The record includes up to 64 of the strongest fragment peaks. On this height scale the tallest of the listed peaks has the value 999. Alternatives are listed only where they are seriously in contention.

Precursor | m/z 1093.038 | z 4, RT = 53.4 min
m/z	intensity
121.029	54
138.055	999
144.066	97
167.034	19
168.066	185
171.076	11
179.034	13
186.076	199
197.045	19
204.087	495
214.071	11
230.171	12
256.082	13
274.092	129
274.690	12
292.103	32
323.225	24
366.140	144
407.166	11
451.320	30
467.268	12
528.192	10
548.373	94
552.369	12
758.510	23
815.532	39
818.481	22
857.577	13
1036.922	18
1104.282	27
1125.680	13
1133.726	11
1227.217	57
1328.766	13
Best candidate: (+304.21)-LLQVVYLHSNN(+2116.76)ITK(+304.21) with an M+2 precursor
Reliability: high
Elemental formula: C172[13C]14H306N28[15N]4O85
Monoisotopic mass: 4366.0957 Da
Matched intensity: 86%
Bonds covered: 5 of 13
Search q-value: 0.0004
Order taken from the database: L1-V4, Y6-L7, H8-I12
Fragment annotation: 138.055 (HexNAc fragment); 144.066 (HexNAc fragment); 168.066 (HexNAc-2H2O); 186.076 (HexNAc-H2O); 204.087 (HexNAc); 274.092 (NeuAc-H2O); 292.103 (NeuAc); 366.140 (HexHexNAc); 451.320 (y1+); 528.192 (Hex2HexNAc); 552.369 (y2+); 758.510 (b4+); 818.481 (Y1+++); 857.577 (b5+); 1125.680 (Y0++); 1133.726 (b7+); 1227.217 (Y1++); 1328.766 (Y2++)

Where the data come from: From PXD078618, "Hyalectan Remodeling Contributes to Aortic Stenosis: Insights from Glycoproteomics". Species sampled: Homo sapiens. The sample was digested using trypsin. MS instrument: Orbitrap Ascend | fragmentation: HCD.